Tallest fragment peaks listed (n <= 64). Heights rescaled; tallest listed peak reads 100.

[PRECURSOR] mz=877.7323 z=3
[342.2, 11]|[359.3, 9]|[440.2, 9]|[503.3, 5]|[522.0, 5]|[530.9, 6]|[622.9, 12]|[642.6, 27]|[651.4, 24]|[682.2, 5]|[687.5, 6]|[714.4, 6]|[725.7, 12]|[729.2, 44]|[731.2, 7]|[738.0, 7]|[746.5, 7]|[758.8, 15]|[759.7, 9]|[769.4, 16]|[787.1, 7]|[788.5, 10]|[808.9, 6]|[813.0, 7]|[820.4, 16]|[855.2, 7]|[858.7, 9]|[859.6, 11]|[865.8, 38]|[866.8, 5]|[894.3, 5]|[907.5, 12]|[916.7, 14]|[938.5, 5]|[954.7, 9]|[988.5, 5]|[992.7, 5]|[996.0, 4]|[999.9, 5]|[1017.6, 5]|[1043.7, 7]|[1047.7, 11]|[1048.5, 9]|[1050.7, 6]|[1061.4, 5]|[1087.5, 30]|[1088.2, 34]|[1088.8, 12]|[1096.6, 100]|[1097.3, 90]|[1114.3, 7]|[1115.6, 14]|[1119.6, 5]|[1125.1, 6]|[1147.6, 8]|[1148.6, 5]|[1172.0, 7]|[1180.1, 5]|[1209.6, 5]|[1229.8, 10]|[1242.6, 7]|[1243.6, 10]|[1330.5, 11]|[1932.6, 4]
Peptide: SGS[Phospho]GAPPPGAGAGAGSAGPSPYGTPQIER
Estimated confidence: 70%
Also possible: S[Phospho]GSGAPPPGAGAGAGSAGPSPYGTPQIER, probability 25%
Observed mass: 2630.175 Da
What each peak is for the first candidate: 342.2 -> b5-H3PO4, 440.2 -> b5, 530.9 -> y9^2, 622.9 -> y11^2, 642.6 -> y5, 651.4 -> y12^2, 725.7 -> y6-H2O, 758.8 -> y15^2, 788.5 -> b9, 858.7 -> y18^2, 859.6 -> b10, 907.5 -> b22-H2O^2, 916.7 -> b22^2, 999.9 -> y22^2, 1017.6 -> b14-H3PO4, 1043.7 -> y9-NH3, 1096.6 -> y24^2, 1115.6 -> b14, 1147.6 -> y10, 1148.6 -> y10 13C, 1330.5 -> b17

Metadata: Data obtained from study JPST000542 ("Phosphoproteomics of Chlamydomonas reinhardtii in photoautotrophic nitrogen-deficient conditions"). Recorded for this sample: organism: Chlamydomonas reinhardtii; material: cells; genotype: wild type; medium: photoautotrophic, nitrogen-deficient, air with 5% CO2. The protease here was trypsin. The mass spectrometer used for acquisition was LTQ Orbitrap. Fragments were measured at unit resolution, so match them within 0.5 m/z.